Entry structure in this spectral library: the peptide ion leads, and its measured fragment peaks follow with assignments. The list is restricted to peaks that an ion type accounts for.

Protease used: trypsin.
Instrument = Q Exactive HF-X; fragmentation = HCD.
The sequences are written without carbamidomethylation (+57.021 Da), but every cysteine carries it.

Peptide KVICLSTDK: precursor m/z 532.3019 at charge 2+
101.109 5 a1
129.104 100 y1-H2O
130.088 13 y1-NH3
147.115 25 y1
210.163 4 b2-H2O
211.147 6 b2-NH3
228.174 7 b2
244.134 4 y2-H2O
262.142 5 y2
341.260 4 b3
363.194 6 y3
387.214 3 int. ICL
450.226 10 y4
523.791 15 precursor-NH3^2+
563.312 8 y5
723.344 21 y6
836.430 52 y7
917.490 7 b8
935.499 26 y8
Match confidence: very strong

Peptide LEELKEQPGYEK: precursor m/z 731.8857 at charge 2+
102.057 8 imm E
129.104 58 y1-H2O
130.088 18 y1-NH3
136.077 10 imm Y
147.115 40 y1
215.142 58 a2
242.190 9 int. LK
243.137 91 b2
258.148 19 y2-H2O
259.095 8 int. EE
276.159 26 y2
344.188 4 a3
354.168 4 b3-H2O
371.235 4 int. ELK
372.181 87 b3
386.211 4 int. KEQ
439.224 7 y3
447.192 12 int. PGYE
457.272 8 a4
485.268 18 b4
489.760 9 y8^2+
496.250 9 y4
546.297 17 y9^2+
575.285 7 y5-H2O
593.301 100 y5
601.815 35 y10-H2O^2+
610.819 33 y10^2+
666.335 12 y11-H2O^2+
675.342 38 y11^2+
703.349 17 y6-H2O
704.336 20 y6-NH3
721.364 13 y6
722.874 14 precursor-H2O^2+
742.405 15 b6
832.396 13 y7-H2O
850.405 57 y7
852.454 5 b7-H2O
870.470 29 b7
978.502 62 y8
1024.537 6 b9
1091.585 34 y9
1187.610 14 b10
1220.631 30 y10
1316.660 11 b11
Match confidence: very strong